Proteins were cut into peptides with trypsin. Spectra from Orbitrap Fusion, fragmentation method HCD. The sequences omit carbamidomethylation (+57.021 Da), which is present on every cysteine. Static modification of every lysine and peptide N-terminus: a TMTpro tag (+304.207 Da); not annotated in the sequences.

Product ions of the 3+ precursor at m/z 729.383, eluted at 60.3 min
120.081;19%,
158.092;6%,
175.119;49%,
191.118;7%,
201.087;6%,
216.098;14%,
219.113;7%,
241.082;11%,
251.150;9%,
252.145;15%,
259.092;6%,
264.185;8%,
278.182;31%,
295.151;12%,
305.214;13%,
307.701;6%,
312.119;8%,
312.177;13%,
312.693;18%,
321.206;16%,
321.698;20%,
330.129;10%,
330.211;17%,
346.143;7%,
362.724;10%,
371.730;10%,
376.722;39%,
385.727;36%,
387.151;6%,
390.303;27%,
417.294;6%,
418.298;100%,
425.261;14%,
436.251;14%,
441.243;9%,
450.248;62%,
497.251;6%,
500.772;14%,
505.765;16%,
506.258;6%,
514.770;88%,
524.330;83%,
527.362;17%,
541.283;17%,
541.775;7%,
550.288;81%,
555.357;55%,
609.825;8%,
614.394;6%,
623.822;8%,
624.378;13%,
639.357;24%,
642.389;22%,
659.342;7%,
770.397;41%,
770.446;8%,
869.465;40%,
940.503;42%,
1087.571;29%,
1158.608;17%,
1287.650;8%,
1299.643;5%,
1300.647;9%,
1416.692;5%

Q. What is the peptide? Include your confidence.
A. {"IHSQEEAFAVMDVLHR": "high"}

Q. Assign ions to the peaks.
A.
y1 +R: 175.119
y2 +H: 312.177
y3 +L: 425.261
y4 +V: 524.330
y5 +D: 639.357
y6 +M: 770.397
y7 +V: 869.465
y8 +A: 940.503
y9 +F: 1087.571
y10 +A: 1158.608
y11 +E: 1287.650
y12 +E: 1416.692
b1 +I: 418.298
b2 +H: 555.357
b2++: 278.182
b3 +S: 642.389
b3++: 321.698
b4 +Q: 770.446
b4++: 385.727
b5++ +E: 450.248
b6++ +E: 514.770
b7++ +A: 550.288
b8++ +F: 623.822
b9++ +A: 659.342
y1-NH3: 158.092
y2-NH3: 295.151
b3-H2O: 624.378
b3-H2O++: 312.693
b4-H2O++: 376.722
b5-H2O++: 441.243
b6-H2O++: 505.765
b6-NH3++: 506.258
b7-H2O++: 541.283
b7-NH3++: 541.775
b9-NH3: 1300.647
a1: 390.303
a2: 527.362
a3: 614.394
int. AF-CO: 191.118
int. EA: 201.087
int. SQ: 216.098
int. AF: 219.113
int. EE-H2O: 241.082
int. LH: 251.150
int. EE: 259.092
int. EEA-H2O: 312.119
int. EEA: 330.129
int. VMD: 346.143
int. QEE: 387.151
imm. F: 120.081
intact tag: 305.214

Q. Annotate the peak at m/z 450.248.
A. You are looking at b5++ at m/z 450.248, which corresponds to the first 5 residues (IHSQE), charge 2+.

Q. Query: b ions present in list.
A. b1, b2, b3, b4, b5, b6, b7, b8 and b9.

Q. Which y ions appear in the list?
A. y1, y2, y3, y4, y5, y6, y7, y8, y9, y10, y11 and y12.